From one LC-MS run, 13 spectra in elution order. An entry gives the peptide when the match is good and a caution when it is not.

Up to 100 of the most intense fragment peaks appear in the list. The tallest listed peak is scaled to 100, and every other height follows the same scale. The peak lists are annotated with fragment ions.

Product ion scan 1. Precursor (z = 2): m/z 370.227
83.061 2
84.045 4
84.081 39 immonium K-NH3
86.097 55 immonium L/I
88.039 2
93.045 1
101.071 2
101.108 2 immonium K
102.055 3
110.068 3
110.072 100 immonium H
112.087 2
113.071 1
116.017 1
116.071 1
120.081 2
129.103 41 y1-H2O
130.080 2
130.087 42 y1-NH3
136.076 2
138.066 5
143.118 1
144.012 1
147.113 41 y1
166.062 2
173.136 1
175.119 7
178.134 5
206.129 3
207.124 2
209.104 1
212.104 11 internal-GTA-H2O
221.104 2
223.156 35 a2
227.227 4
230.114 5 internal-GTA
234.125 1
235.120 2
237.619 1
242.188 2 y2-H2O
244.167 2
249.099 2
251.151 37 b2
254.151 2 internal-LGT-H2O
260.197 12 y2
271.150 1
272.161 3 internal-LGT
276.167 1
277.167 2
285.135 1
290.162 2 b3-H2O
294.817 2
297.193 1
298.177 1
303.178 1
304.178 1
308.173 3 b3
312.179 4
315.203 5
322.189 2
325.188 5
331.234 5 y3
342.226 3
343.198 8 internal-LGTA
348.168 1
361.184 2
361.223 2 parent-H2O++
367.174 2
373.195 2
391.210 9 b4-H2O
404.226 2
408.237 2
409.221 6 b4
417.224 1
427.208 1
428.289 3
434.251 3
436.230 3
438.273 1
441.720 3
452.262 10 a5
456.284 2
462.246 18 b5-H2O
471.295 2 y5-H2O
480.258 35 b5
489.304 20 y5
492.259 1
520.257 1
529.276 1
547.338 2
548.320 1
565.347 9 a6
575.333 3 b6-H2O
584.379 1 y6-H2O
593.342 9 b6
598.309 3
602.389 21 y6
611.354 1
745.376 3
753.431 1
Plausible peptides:
1. HLGTALK	0.99
Elemental formula: C33H58N10O9
Protein match: Small ribosomal subunit protein uS12 (rps23, A8KB78)
Protein's organism: Danio rerio
Neutral mass: 738.439 Da

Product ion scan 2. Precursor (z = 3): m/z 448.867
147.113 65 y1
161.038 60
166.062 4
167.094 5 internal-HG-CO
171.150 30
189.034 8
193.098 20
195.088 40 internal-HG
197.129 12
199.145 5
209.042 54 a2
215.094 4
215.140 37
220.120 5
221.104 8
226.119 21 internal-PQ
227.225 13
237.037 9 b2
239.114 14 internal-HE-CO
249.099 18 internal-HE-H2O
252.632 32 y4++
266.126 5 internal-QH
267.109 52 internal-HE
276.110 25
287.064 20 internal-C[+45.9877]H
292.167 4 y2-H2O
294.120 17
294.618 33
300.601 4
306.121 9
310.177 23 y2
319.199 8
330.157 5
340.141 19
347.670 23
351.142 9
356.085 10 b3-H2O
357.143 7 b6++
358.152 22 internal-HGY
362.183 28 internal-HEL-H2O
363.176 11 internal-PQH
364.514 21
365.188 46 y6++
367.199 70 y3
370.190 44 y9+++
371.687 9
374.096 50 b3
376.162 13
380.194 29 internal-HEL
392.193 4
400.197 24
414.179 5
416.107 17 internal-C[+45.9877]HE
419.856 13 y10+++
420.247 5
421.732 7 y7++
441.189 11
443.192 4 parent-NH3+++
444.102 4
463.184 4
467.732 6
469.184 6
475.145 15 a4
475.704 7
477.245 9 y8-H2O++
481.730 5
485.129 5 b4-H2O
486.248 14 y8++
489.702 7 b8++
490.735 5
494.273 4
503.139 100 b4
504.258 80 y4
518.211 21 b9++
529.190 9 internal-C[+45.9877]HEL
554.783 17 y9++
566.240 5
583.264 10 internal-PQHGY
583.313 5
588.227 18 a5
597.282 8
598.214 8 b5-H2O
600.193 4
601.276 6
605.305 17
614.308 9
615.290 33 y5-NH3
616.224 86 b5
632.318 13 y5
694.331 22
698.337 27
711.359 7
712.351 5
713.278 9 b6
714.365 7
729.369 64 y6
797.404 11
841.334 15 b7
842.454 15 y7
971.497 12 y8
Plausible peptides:
1. SC[+45.9877]HELPQHGYK	0.90
Neutral mass: 1343.579 Da

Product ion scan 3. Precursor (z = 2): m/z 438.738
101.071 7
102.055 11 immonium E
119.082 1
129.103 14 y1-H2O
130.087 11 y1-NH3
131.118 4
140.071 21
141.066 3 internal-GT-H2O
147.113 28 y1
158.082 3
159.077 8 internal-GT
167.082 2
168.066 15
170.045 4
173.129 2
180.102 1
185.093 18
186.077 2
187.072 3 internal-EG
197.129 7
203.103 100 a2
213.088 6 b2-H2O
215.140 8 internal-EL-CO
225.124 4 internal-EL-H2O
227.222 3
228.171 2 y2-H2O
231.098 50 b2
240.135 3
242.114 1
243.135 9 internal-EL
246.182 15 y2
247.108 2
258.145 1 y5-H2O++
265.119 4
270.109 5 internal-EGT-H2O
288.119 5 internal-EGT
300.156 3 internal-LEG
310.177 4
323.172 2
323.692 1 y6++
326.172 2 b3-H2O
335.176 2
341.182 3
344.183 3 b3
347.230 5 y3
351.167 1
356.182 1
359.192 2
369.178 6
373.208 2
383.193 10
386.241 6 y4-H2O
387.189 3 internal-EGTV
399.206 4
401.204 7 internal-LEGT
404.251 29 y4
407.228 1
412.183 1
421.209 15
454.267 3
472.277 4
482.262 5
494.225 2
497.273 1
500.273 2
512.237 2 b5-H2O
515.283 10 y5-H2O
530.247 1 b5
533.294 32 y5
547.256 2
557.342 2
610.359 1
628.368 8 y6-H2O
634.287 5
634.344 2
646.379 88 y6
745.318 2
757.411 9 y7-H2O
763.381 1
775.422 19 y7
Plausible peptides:
1. TELEGTVK	0.99
Elemental formula: C37H65N9O15
Neutral mass: 875.461 Da

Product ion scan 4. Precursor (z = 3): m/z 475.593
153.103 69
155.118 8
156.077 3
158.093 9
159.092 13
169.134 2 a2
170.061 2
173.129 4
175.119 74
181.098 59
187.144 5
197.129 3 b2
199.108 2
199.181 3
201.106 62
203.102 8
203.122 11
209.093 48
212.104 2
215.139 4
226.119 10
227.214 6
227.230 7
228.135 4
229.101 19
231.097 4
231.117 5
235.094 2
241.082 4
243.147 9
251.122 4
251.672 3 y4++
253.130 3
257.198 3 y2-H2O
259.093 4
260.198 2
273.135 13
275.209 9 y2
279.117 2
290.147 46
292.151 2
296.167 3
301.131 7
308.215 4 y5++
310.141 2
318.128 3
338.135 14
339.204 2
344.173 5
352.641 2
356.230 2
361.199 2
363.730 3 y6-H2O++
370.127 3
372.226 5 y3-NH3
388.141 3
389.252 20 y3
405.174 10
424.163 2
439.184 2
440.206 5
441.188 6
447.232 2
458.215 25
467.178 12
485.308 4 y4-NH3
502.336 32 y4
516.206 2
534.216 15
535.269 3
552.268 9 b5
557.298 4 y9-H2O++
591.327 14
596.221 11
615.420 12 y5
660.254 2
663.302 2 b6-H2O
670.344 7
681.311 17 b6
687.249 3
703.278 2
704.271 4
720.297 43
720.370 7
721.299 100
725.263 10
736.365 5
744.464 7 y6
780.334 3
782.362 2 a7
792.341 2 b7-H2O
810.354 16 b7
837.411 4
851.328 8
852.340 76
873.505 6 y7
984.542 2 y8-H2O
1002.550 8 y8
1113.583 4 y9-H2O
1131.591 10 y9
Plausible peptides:
1. LT[Dehydrated]PEEEEILNKK	0.45
2. LTPE[Dehydrated]EEEILNKK	0.40
Neutral mass: 1423.757 Da

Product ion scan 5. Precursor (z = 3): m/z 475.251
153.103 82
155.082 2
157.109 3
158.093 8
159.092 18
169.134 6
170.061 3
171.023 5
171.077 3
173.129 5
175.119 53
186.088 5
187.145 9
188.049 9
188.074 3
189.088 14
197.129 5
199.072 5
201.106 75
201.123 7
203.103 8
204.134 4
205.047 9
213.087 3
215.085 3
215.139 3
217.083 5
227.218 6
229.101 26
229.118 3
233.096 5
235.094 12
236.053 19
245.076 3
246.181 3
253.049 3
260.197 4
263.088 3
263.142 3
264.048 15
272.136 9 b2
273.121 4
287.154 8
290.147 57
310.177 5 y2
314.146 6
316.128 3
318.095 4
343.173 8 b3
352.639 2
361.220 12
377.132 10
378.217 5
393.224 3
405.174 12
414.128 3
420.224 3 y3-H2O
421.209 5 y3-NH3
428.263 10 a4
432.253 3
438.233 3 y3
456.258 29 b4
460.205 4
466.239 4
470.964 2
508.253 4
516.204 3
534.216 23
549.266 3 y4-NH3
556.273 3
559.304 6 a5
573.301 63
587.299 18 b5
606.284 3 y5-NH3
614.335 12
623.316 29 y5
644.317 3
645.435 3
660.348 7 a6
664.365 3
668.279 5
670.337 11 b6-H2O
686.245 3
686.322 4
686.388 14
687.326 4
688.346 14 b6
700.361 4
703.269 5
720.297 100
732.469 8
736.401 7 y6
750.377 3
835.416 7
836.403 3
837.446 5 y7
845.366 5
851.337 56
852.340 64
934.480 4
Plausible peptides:
1. RDAIMTIGQQYK	0.90
Elemental formula: C61H102N18O19S
Protein match: Eukaryotic translation initiation factor 4E family member 1c isoform X1 (eif4e1c, A0AC58H109)
Protein's organism: Danio rerio
Neutral mass: 1422.731 Da

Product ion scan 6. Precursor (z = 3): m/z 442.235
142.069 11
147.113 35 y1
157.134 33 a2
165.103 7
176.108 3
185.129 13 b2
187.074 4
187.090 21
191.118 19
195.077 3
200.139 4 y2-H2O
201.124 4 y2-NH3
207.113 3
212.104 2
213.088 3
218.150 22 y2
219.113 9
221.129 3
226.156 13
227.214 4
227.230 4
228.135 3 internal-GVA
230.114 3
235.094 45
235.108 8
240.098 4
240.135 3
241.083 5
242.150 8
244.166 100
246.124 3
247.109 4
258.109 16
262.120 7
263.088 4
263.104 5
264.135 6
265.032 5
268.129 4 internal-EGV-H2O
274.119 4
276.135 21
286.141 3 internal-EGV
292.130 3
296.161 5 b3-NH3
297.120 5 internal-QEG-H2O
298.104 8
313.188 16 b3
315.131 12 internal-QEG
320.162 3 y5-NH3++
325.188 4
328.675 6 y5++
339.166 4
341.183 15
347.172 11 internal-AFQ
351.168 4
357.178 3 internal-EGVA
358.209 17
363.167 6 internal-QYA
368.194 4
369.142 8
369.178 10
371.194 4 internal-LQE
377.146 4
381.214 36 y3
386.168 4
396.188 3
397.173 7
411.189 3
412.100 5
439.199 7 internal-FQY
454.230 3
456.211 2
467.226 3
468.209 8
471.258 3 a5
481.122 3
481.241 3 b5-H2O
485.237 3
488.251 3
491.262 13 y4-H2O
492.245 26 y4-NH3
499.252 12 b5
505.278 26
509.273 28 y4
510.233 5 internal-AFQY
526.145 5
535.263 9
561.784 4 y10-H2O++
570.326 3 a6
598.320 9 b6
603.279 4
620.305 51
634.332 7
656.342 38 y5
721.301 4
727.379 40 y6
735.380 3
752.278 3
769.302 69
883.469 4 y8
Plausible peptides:
1. ALQEGVAFQYAK	0.99
Elemental formula: C61H93N15O18
Neutral mass: 1323.683 Da

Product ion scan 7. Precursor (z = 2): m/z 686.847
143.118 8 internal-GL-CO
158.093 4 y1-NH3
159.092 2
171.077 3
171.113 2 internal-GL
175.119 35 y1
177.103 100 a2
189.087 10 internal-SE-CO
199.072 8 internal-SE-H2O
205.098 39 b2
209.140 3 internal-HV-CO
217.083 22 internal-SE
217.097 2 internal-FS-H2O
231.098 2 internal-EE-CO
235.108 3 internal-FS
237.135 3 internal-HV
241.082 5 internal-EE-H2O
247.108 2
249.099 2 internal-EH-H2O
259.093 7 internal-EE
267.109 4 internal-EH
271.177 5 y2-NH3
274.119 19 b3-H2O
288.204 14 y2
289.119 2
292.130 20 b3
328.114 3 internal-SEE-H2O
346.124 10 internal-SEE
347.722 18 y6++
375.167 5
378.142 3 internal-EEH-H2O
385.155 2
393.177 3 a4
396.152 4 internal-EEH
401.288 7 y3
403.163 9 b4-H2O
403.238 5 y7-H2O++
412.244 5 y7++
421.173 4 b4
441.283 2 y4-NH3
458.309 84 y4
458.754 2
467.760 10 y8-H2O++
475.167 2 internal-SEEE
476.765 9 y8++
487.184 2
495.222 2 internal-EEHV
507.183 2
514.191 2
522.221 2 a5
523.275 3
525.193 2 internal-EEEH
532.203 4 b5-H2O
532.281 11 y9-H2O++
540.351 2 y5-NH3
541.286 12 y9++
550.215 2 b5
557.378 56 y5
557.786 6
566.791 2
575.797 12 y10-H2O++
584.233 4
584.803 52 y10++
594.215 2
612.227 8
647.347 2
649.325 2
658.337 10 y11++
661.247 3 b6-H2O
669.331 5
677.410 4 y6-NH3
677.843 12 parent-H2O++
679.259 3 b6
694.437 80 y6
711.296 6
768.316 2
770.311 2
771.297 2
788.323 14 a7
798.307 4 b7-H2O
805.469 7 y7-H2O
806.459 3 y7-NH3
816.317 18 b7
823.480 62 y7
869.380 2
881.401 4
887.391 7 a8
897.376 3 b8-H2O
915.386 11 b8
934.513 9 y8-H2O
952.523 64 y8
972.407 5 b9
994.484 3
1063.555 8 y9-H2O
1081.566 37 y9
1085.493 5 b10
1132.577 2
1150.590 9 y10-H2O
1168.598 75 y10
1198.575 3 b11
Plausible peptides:
1. GFSEEEHVGLLR	0.99
Elemental formula: C60H93N17O20
Protein match: Myosin-9 isoform X1 (myh9b, A0AC58J082)
Protein's organism: Danio rerio
Neutral mass: 1371.679 Da

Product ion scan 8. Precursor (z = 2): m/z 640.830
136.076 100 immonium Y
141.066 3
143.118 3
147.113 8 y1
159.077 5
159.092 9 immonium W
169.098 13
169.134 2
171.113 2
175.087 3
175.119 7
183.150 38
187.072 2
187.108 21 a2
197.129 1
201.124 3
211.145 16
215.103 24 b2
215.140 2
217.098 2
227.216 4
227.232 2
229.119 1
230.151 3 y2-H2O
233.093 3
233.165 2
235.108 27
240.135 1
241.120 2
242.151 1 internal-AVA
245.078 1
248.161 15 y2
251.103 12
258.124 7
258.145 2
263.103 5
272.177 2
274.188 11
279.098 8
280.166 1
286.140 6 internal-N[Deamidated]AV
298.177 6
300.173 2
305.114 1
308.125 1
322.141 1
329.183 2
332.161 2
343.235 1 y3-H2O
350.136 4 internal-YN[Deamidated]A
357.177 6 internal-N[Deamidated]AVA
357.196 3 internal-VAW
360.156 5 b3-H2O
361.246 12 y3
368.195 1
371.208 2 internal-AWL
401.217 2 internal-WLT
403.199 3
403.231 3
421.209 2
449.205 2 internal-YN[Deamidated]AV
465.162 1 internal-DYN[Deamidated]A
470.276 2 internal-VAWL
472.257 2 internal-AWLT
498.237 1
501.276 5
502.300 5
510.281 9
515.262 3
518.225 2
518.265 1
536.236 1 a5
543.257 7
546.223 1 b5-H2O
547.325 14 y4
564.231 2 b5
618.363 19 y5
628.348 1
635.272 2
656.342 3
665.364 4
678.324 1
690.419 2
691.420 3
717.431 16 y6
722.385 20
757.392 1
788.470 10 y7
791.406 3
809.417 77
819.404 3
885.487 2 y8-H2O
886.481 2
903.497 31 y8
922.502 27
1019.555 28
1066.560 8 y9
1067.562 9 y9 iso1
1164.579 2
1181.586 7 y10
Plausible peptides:
1. VDYN[Deamidated]AVAWLTK	0.99
Elemental formula: C60H89N13O18
Protein match: Myosin-11a isoform X1 (myh11a, A0A8M9QFE6)
Protein's organism: Danio rerio
Neutral mass: 1279.645 Da

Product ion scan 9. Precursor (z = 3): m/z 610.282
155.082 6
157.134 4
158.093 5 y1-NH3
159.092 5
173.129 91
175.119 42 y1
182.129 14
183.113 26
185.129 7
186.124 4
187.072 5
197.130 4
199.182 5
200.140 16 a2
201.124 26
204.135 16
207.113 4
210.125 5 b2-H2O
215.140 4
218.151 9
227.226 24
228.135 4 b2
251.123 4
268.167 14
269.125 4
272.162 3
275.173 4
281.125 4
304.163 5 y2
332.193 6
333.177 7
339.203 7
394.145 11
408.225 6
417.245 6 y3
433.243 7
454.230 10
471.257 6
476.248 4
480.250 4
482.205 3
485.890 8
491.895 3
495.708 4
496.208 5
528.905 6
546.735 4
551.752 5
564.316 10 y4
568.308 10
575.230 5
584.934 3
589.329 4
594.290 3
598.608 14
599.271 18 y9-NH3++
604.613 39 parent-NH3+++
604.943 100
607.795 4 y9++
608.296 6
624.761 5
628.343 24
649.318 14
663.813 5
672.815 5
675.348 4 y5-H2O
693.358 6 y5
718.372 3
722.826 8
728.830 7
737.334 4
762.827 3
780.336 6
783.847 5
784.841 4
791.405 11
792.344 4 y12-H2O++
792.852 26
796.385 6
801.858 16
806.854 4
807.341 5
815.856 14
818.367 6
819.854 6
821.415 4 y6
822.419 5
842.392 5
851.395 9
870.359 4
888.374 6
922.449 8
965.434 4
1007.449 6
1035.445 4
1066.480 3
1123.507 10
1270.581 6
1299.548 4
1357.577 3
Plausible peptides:
1. QVEEELLEQEFLER with a calcium ion in place of two protons (+37.947 Da) (unlocalised)	0.75
Neutral mass: 1827.824 Da

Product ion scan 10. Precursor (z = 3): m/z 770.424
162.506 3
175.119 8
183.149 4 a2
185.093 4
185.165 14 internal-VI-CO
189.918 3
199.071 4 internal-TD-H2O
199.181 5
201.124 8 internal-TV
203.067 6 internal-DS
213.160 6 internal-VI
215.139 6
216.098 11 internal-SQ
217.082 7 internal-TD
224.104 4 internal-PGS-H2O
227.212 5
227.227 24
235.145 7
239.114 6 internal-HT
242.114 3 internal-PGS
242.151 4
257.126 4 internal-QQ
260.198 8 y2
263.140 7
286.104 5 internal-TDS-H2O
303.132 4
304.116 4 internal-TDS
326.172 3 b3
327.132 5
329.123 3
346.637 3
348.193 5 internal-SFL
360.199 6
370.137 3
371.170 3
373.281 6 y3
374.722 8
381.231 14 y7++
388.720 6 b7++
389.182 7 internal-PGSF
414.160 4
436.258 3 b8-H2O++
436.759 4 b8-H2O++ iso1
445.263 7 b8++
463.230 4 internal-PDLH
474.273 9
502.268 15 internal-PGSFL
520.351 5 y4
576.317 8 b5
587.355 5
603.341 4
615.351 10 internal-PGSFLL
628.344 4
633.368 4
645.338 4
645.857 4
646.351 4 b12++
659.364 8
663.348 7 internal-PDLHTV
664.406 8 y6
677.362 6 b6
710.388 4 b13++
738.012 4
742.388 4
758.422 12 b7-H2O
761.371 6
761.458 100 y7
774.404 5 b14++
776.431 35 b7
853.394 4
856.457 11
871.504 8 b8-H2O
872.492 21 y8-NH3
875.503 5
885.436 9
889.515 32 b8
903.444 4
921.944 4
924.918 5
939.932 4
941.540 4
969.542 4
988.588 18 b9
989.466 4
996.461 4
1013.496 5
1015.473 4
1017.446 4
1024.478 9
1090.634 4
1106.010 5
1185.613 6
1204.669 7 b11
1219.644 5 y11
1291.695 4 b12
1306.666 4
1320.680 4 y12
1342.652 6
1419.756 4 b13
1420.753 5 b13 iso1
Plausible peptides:
1. LPDLHTVIVTDSQQPGSFLLK selected as M+1	0.99
Elemental formula: C105H170N26O32
Protein match: Medium-chain acyl-CoA ligase ACSF2, mitochondrial (acsf2, Q0P4F7)
Protein's organism: Danio rerio
Neutral mass: 2308.250 Da (M+1 peak)

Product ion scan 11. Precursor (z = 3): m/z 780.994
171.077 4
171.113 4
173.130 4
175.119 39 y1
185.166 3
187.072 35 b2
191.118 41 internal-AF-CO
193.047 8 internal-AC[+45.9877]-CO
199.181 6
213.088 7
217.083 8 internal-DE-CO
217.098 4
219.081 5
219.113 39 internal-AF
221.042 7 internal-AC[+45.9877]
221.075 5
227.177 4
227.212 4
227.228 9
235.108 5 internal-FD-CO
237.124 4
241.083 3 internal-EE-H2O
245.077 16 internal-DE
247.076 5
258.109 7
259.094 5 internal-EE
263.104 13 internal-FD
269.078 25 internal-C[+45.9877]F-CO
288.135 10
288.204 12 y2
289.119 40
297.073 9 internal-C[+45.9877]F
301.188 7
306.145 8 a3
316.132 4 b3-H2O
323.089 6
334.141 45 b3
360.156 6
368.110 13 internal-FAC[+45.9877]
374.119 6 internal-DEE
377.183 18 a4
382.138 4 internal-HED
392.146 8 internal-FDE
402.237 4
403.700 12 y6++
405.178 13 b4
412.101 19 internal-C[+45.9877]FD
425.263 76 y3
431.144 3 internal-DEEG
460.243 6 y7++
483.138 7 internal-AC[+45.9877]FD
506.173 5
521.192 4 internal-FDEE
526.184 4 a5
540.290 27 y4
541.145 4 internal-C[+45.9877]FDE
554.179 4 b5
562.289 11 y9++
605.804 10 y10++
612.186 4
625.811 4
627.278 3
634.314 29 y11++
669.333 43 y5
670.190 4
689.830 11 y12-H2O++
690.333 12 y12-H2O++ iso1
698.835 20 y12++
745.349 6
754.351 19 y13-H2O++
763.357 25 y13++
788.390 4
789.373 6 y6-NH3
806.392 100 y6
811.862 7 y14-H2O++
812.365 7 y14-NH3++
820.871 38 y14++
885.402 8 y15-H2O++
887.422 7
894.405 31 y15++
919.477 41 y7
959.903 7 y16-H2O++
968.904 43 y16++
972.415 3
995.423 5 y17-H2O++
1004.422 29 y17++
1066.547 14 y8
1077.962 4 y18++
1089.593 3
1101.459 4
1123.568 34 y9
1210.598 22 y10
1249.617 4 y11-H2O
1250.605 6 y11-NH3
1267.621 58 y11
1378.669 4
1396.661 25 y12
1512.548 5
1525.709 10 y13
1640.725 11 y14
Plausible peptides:
1. N[+0.9840]AFAC[+45.9877]FDEEGSGFIHEDHLR	0.90
Protein match: Myosin regulatory light polypeptide 9b (myl9b, Q6NVA6)
Protein's organism: Danio rerio
Neutral mass: 2339.960 Da

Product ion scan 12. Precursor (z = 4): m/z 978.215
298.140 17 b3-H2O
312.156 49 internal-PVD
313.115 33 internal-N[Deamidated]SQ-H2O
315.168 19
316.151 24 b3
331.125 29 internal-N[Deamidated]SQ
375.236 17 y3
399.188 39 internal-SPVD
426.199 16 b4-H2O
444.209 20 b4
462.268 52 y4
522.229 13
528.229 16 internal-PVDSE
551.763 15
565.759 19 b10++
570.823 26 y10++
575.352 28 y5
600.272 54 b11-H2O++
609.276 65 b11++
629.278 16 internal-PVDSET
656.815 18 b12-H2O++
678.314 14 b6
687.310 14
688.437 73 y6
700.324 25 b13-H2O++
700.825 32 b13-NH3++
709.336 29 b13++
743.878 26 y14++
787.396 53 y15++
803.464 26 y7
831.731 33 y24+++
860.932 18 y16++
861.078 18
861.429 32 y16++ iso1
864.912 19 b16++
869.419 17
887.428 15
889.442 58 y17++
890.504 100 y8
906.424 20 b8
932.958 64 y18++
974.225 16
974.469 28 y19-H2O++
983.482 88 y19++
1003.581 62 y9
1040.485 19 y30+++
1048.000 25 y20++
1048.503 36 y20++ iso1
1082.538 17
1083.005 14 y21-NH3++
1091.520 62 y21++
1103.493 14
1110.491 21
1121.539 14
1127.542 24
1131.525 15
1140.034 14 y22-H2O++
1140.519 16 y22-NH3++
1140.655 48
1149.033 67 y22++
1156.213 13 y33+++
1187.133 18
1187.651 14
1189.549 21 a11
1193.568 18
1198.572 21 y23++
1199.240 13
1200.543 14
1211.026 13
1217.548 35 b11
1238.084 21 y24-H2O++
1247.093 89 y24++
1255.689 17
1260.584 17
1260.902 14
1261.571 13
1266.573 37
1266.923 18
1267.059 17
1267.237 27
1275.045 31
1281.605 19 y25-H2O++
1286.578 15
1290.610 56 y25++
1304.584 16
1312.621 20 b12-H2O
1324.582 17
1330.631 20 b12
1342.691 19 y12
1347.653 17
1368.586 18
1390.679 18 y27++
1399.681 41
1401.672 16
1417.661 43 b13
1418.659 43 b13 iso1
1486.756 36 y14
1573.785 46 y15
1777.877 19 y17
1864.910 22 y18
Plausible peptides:
1. LN[Deamidated]SQSFLDSHSISPVDSETSGFSSGSDHLSDLLSSLR	0.75
2. LNSQ[Deamidated]SFLDSHSISPVDSETSGFSSGSDHLSDLLSSLR	0.20
Neutral mass: 3908.831 Da

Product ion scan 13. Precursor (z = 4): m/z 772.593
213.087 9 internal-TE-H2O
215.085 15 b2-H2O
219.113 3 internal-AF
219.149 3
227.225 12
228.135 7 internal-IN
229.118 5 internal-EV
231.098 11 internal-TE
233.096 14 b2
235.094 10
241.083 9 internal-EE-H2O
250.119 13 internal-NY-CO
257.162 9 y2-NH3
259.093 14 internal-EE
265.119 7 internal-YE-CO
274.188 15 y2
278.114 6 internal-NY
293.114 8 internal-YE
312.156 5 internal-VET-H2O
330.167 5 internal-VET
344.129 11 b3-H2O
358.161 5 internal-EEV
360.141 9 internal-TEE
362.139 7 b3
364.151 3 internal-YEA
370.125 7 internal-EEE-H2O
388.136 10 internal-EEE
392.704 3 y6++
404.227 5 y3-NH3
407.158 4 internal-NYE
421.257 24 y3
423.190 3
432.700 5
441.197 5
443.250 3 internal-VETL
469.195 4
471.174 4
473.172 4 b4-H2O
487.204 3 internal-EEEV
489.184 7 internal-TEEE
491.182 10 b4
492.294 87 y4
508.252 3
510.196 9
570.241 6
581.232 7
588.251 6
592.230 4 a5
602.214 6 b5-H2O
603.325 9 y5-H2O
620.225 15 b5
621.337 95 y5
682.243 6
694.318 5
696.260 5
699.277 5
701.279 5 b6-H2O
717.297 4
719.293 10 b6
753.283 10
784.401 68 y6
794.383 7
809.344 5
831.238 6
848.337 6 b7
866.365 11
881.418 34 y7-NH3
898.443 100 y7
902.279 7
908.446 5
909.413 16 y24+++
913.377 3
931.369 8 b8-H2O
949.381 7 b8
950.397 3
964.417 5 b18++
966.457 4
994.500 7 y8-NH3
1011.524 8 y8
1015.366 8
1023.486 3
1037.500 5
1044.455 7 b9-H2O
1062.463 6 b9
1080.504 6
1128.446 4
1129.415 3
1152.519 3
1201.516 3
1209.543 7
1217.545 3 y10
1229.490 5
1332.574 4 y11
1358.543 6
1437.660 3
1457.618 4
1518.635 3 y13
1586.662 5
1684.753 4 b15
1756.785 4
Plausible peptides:
1. MTEEEVETLLAGHEDAN[+0.9840]GC[+45.9877]INYEAFVR	0.90
Neutral mass: 3086.343 Da

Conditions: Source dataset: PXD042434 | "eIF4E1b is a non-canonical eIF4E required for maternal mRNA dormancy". Organism of origin: Danio rerio. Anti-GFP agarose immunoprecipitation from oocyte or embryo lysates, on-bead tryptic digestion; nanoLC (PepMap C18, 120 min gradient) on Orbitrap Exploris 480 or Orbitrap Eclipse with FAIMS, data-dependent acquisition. Digestion: trypsin. Precursor fragmentation: HCD.